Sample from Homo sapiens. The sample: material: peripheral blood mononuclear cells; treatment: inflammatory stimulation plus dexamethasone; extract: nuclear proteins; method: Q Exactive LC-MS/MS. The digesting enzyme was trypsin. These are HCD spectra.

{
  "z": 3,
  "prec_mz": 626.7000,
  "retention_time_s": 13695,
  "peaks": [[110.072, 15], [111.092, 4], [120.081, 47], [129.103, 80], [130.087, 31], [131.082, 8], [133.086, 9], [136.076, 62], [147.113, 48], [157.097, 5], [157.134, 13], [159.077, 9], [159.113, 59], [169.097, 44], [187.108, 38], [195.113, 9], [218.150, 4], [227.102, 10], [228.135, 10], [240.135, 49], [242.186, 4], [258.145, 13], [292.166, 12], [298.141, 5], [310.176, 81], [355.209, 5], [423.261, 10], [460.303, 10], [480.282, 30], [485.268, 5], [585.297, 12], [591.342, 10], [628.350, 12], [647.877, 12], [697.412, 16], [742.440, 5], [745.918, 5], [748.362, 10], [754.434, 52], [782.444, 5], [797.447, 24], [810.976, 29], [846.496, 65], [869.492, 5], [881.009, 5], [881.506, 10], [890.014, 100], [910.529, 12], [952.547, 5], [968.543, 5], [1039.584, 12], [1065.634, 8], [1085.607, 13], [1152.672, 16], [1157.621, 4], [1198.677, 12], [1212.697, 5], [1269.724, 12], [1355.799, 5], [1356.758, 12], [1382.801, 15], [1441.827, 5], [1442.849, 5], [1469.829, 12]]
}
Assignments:
* 147.113 = y1 +K
* 310.176 = y2 +Y
* 423.261 = y3 +L
* 480.282 = y4 +G
* 797.447 = y7 +GIF
* 910.529 = y8 +L
* 591.342 = y10++ +RD
* 647.877 = y11++ +L
* 754.434 = y13++ +NV
* 810.976 = y14++ +L
* 846.496 = y15++ +A
* 890.014 = y16++ +S
* 187.108 = b2 +VS
* 258.145 = b3 +A
* 485.268 = b5 +LN
* 968.543 = b9
* 129.103 = y1-H2O
* 130.087 = y1-NH3
* 292.166 = y2-H2O
* 745.918 = y13-NH3++
* 881.009 = y16-H2O++
* 881.506 = y16-NH3++
* 169.097 = b2-H2O
* 240.135 = b3-H2O
* 159.113 = a2
* 131.082 = internal SA-CO
* 159.077 = internal SA
* 228.135 = internal LN
* 120.081 = immonium F
* 136.076 = immonium Y
Ranked matches:
1. VSALNVLRDLGIFGLYK (prob. 99%)
Formula: C88H144N22O23 | Monoisotopic mass: 1877.0775 Da | Matched intensity: 76% | Cleavages seen: 13 of 16 | Source protein: Electrogenic aspartate/glutamate antiporter SLC25A12, mitochondrial (SLC25A12, O75746) | Organism: Homo sapiens | Precursor neutral mass: 1877.078 Da | Residues whose order the peaks leave open: R8-D9, G11-F13